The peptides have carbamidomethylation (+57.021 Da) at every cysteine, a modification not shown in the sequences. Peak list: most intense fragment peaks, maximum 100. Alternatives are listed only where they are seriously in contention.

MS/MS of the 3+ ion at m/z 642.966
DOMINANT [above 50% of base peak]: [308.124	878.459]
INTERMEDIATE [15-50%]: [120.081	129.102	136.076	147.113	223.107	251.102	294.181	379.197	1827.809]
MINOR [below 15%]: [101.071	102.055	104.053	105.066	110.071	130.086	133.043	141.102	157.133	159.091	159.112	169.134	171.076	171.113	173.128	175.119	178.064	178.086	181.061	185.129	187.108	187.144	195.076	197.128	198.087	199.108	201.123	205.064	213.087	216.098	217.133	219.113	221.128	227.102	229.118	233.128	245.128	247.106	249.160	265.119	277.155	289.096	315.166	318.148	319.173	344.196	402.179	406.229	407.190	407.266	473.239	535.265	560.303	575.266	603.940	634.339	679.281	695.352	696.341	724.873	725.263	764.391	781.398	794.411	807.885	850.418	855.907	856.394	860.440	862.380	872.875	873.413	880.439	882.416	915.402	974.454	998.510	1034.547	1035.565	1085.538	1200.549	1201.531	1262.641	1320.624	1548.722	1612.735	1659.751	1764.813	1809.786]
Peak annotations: [(147.113, "y1 +K"), (294.181, "y2 +F"), (407.266, "y3 +I"), (695.352, "y5 +CQ"), (794.411, "y6 +V"), (998.510, "y8 +GF"), (1085.538, "y9 +S"), (1612.735, "y13"), (1827.809, "y15 +SQ"), (187.108, "b2 +VS"), (315.166, "b3 +Q"), (129.102, "y1-H2O"), (130.086, "y1-NH3"), (277.155, "y2-NH3"), (1548.722, "y13-CH4SO"), (862.380, "y14-NH3++"), (1809.786, "y15-H2O"), (159.112, "a2"), (402.179, "internal CQI"), (101.071, "imm(Q)"), (102.055, "imm(E)"), (104.053, "imm(M)"), (110.071, "imm(H)"), (120.081, "imm(F)"), (133.043, "imm(C(cam))")]
Top candidate: VSQM[Oxidation]ENHSGFVCQIFK
Est. probability: 0.99
Alternative assignments: none found
Elemental formula: C83H127N23O26S2; Calculated monoisotopic mass: 1925.8764 Da; Matched intensity: 30%; Source protein: A kinase (PRKA) anchor protein 8-like (akap8l, A0A0H2UKW6); Taxon: Danio rerio; Precursor neutral mass: 1925.876 Da; Stretches of unproven order: M4-H7, G9-F10, C12-Q13

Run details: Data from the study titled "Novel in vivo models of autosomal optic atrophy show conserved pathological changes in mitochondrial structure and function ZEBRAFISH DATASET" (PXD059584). Sample organism: Danio rerio. Recorded for this sample: material: larval heads. Proteins were digested with trypsin. Instrument used: Q Exactive. Note that fragments of known charge are reported as if singly charged.